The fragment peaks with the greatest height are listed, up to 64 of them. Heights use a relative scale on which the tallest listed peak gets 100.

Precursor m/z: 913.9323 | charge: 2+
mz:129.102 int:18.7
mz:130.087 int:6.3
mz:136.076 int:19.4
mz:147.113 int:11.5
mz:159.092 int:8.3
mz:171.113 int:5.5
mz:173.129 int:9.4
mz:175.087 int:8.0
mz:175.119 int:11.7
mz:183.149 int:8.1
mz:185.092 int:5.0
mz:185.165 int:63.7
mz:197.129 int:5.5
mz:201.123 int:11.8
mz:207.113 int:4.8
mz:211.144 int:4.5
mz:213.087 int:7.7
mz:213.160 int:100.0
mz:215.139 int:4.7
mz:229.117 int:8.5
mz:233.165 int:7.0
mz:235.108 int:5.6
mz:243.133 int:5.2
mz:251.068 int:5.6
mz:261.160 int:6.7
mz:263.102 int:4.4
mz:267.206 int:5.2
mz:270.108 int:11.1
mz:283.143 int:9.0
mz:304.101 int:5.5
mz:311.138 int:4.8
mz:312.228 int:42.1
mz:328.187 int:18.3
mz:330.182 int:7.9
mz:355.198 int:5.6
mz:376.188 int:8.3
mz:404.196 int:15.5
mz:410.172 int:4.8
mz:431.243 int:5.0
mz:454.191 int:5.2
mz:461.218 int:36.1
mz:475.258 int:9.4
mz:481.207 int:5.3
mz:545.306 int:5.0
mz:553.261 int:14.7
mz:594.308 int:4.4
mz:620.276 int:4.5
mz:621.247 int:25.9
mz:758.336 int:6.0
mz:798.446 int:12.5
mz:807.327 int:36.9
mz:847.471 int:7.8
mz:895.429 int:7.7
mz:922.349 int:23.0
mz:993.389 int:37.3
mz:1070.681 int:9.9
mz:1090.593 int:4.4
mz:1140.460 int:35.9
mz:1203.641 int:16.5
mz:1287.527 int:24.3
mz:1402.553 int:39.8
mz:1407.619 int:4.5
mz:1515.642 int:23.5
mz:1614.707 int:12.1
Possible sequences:
1. LVVIDFFADWC[Carbamidomethyl]GPC[Carbamidomethyl]K [99%]
Calculated mass: 1825.8531 Da | Precursor mass error: -1.7 ppm | Matched intensity: 70% | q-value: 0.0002 | Precursor neutral mass: 1825.850 Da
Fragment ions:
147.113,y1
404.196,y3
461.218,y4
621.247,y5
807.327,y6
922.349,y7
993.389,y8
1140.460,y9
1287.527,y10
1402.553,y11
1515.642,y12
1614.707,y13
213.160,b2
312.228,b3
129.102,y1-H2O
130.087,y1-NH3
185.165,a2
201.123,internal ID-CO
229.117,internal ID
235.108,internal DF-CO
263.102,internal DF
328.187,internal VID
376.188,internal IDF
410.172,internal DFF
475.258,internal VIDF
481.207,internal DFFA
159.092,imm. W

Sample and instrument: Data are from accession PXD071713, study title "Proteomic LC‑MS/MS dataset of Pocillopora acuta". Organism: Pocillopora acuta. The peptides result from digestion with trypsin. MS2 spectra: HCD, acquired on Q Exactive HF.